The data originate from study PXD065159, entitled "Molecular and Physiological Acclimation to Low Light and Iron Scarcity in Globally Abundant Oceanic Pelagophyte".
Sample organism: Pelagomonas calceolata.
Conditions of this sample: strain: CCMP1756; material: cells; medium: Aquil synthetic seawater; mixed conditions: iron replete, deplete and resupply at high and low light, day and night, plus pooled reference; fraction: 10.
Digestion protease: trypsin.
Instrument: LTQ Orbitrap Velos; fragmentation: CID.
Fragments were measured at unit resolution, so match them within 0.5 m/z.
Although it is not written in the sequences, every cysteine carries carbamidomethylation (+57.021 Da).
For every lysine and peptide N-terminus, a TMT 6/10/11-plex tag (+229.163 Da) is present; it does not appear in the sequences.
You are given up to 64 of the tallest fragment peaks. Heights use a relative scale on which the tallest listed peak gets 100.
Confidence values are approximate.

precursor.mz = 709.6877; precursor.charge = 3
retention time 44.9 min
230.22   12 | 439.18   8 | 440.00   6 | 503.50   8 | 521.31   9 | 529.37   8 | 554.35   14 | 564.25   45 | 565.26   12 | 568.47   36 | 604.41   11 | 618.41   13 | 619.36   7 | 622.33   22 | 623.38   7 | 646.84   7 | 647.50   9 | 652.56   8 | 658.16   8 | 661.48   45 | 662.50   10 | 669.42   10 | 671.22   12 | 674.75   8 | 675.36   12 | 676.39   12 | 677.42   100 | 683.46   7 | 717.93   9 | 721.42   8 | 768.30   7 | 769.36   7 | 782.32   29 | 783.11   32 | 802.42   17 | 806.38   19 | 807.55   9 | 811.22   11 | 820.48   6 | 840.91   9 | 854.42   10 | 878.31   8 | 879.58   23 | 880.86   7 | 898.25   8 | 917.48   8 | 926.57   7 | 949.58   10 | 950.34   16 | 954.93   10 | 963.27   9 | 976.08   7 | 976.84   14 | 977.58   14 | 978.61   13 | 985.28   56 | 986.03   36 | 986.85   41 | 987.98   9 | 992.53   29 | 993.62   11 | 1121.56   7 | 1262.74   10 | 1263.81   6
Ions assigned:
564.25 y6
806.38 y8 +IE
992.53 y10 +GE
1121.56 y11 +E
521.31 b3 +SGF
622.33 b4 +T
721.42 b5 +V
439.18 b6^2 +R
568.47 b8^2 +EE
661.48 b10^2 +GE
717.93 b11^2 +I
782.32 b12^2 +E
811.22 b13^2 +G
854.42 b14^2 +S
898.25 b15^2 +S
926.57 b16^2 +G
976.84 b17^2 +T
675.36 y7-H2O
652.56 b10-H2O^2
604.41 b4-H2O or y17^3
917.48 b16-H2O^2 or y9-H2O
565.26 y6+i
623.38 b4+i
807.55 y8+i
993.62 y10+i
Sequence: SGFTVREEGEIEGSSGTR
Reliability: very high
Modified residues: only the fixed ones | Formula: C85[13C]4H144N25[15N]O34 | Calculated mass: 2126.0443 Da | Mass error: -1.4 ppm | Matched intensity: 39% | Bond coverage: 14 of 17 | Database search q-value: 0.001 | Organism: Pelagomonas calceolata | Precursor neutral mass: 2126.041 Da